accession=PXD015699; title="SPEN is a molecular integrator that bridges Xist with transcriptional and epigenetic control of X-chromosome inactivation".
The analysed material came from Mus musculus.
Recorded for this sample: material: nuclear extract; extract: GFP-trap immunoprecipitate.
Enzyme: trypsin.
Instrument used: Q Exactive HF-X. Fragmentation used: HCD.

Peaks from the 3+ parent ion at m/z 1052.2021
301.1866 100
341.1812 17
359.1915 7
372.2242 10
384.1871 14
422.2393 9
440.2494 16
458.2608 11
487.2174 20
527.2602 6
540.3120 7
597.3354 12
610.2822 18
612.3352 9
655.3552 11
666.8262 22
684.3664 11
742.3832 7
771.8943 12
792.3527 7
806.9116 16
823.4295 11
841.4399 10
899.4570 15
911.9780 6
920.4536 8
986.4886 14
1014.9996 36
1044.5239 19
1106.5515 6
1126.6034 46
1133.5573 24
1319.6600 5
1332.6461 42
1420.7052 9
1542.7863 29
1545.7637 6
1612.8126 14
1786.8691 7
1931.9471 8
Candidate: FLEHKGPVFAPPYEPLPESVKFYYDGK [90%]
Monoisotopic mass: 3153.5852 Da | Cleavages seen: 10 of 26 | Species: Mus musculus | Measured neutral mass: 3153.584 Da | Stretches of unproven order: F1-H4, G6-A10, P12-Y13, P15-L16, P17-E18, S19-V20, F22-K27
Ion assignments:
* 487.2174 = int. PPYE
* 527.2602 = b4
* 612.3352 = b11^2+
* 655.3552 = b5
* 666.8262 = y11^2+
* 742.3832 = b13^2+
* 771.8943 = y13^2+
* 792.3527 = y6
* 806.9116 = b14^2+
* 911.9780 = b16^2+
* 920.4536 = y7
* 1014.9996 = y17^2+
* 1106.5515 = y9
* 1126.6034 = b10
* 1332.6461 = y11
* 1542.7863 = y13
* 1612.8126 = b14
* 1931.9471 = y16